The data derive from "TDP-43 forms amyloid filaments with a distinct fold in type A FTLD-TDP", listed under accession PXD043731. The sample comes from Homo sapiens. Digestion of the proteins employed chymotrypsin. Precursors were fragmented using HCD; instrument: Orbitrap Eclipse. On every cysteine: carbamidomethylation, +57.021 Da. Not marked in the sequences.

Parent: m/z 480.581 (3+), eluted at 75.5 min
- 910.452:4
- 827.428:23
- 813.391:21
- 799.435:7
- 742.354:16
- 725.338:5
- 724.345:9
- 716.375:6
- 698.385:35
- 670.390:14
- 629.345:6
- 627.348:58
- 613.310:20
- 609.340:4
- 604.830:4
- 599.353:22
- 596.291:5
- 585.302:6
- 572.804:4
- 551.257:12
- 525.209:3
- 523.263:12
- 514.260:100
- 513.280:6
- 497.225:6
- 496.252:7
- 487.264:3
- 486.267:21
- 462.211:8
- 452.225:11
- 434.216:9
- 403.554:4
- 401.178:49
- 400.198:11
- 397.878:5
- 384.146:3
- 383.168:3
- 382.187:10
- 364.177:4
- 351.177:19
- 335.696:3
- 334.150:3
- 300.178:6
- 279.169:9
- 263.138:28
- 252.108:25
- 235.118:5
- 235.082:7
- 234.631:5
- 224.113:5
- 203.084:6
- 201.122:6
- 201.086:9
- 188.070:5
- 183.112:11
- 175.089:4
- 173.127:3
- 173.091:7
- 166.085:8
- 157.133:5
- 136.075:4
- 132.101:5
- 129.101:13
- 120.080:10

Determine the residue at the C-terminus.
Phenylalanine, i.e. F.

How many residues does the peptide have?
The peptide is 12 residues long.

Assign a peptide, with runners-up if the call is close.
ERDILAEVNHPF
Match confidence: secure, 99%
Also possible: -

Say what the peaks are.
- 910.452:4 ?
- 827.428:23 b7
- 813.391:21 y7
- 799.435:7 a7
- 742.354:16 y6
- 725.338:5 ?
- 724.345:9 y6-H2O
- 716.375:6 ?
- 698.385:35 b6
- 670.390:14 a6
- 629.345:6 ?
- 627.348:58 b5
- 613.310:20 y5
- 609.340:4 b5-H2O
- 604.830:4 ?
- 599.353:22 a5
- 596.291:5 ?
- 585.302:6 ?
- 572.804:4 ?
- 551.257:12 ?
- 525.209:3 ?
- 523.263:12 ?
- 514.260:100 b4
- 513.280:6 ?
- 497.225:6 ?
- 496.252:7 b4-H2O
- 487.264:3 ?
- 486.267:21 a4
- 462.211:8 ?
- 452.225:11 ?
- 434.216:9 ?
- 403.554:4 ?
- 401.178:49 b3
- 400.198:11 y3
- 397.878:5 ?
- 384.146:3 ?
- 383.168:3 b3-H2O
- 382.187:10 y3-H2O
- 364.177:4 ?
- 351.177:19 internal-VNH
- 335.696:3 ?
- 334.150:3 ?
- 300.178:6 ?
- 279.169:9 ?
- 263.138:28 y2
- 252.108:25 internal-NH
- 235.118:5 internal-HP
- 235.082:7 ?
- 234.631:5 ?
- 224.113:5 internal-NH-CO
- 203.084:6 ?
- 201.122:6 ?
- 201.086:9 internal-AE
- 188.070:5 ?
- 183.112:11 ?
- 175.089:4 ?
- 173.127:3 ?
- 173.091:7 internal-AE-CO
- 166.085:8 y1
- 157.133:5 ?
- 136.075:4 ?
- 132.101:5 ?
- 129.101:13 ?
- 120.080:10 immonium F